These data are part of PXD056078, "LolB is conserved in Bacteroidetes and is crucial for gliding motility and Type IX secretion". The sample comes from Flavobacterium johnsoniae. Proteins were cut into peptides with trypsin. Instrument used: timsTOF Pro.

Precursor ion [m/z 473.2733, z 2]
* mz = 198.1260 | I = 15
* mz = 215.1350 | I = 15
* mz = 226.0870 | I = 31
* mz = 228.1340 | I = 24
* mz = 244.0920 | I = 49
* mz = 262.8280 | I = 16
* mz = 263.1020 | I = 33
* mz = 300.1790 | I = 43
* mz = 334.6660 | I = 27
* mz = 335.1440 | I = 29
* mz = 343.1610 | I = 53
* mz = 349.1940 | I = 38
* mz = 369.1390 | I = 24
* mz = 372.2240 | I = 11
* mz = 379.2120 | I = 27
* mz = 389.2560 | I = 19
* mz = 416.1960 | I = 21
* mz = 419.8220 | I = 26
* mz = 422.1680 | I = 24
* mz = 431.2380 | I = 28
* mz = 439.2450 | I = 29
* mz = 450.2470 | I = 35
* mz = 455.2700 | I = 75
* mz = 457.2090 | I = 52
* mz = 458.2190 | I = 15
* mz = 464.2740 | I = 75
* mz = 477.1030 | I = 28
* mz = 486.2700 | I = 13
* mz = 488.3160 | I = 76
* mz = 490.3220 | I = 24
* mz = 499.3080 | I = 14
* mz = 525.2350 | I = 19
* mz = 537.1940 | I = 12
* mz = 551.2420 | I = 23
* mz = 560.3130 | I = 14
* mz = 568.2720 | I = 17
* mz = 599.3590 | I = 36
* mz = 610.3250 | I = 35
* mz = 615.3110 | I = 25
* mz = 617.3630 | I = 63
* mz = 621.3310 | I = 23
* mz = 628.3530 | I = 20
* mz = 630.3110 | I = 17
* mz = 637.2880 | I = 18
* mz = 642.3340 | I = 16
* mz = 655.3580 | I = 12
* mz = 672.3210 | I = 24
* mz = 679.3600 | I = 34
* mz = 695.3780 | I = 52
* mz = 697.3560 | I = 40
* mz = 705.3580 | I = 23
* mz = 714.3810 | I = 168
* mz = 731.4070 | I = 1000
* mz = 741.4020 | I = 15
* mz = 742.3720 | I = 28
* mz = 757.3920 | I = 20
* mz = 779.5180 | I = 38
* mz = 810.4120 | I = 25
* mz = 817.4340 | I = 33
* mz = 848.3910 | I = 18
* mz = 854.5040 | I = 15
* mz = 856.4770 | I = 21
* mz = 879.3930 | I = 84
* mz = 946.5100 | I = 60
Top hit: TINEVNKK (prob. 95%)
Modified residues: none; Precursor error: +3.1 ppm; Matched intensity: 54%; Bonds covered: 4 of 7; Residues whose order the peaks leave open: T1-I2, N6-K8
Fragment ions: 215.1350 [b_2]; 228.1340 [IN internal]; 244.0920 [NE internal]; 300.1790 [y_5-H2O^2]; 343.1610 [NEV internal]; 372.2240 [y_3-NH3]; 389.2560 [y_3]; 458.2190 [b_4]; 464.2740 [parent-H2O^2]; 488.3160 [y_4]; 599.3590 [y_5-H2O]; 617.3630 [y_5]; 714.3810 [y_6-NH3]; 731.4070 [y_6]